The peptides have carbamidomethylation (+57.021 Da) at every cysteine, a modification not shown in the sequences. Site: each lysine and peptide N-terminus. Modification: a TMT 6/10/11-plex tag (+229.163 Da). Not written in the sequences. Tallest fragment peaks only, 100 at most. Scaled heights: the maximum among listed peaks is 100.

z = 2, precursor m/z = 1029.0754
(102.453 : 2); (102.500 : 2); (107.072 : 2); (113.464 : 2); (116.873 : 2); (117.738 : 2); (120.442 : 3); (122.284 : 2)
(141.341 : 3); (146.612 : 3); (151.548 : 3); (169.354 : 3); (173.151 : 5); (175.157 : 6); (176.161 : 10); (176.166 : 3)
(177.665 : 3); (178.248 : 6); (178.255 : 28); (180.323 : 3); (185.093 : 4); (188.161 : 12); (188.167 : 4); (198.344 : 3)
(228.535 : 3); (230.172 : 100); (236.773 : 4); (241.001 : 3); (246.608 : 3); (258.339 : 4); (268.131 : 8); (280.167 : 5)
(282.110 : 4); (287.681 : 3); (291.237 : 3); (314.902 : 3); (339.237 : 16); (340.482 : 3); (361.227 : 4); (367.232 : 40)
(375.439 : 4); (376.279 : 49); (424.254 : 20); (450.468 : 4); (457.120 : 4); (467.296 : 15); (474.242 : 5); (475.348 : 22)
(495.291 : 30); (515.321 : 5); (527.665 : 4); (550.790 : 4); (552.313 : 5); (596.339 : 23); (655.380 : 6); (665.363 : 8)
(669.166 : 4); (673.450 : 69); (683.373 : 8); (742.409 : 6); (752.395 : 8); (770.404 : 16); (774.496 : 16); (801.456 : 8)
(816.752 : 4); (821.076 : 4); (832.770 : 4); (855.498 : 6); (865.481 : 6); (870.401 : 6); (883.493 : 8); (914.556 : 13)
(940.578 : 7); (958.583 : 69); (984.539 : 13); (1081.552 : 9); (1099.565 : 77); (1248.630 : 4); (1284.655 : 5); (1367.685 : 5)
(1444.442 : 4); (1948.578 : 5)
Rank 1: HGATSSLTDPSTPTVK (very high, 99%)
Modifications: only the fixed ones
Error: +7.6 ppm
Intensity explained: 71%
Backbone bonds with an ion: 13 of 15
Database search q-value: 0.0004
Protein: FAD-dependent protein C-terminal domain-containing protein (Dhaf_1155, B8G0Z9)
Organism: Desulfitobacterium hafniense
Residues the ladder does not order: P10-S11, P13-T14
Peak assignments: internal-PS at 185.093, intact tag at 230.172, a1 at 339.237, b1 at 367.232, y1 at 376.279, b2 at 424.254, a3 at 467.296, y2 at 475.348, b3 at 495.291, b4 at 596.339, a5 at 655.380, b5-H2O at 665.363, y4 at 673.450, b5 at 683.373, a6 at 742.409, b6-H2O at 752.395, b6 at 770.404, y5 at 774.496, a7 at 855.498, b7-H2O at 865.481, b7 at 883.493, y7-H2O at 940.578, y7 at 958.583, b8 at 984.539, b9-H2O at 1081.552, b9 at 1099.565

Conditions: Taxon: Desulfitobacterium hafniense DCB-2. Sample conditions: strain: DCB-2; material: cells; extract: OFF-Gel peptide fraction; fraction: 09. The sample was digested using trypsin. Instrument: Orbitrap Fusion Lumos; fragmentation: HCD.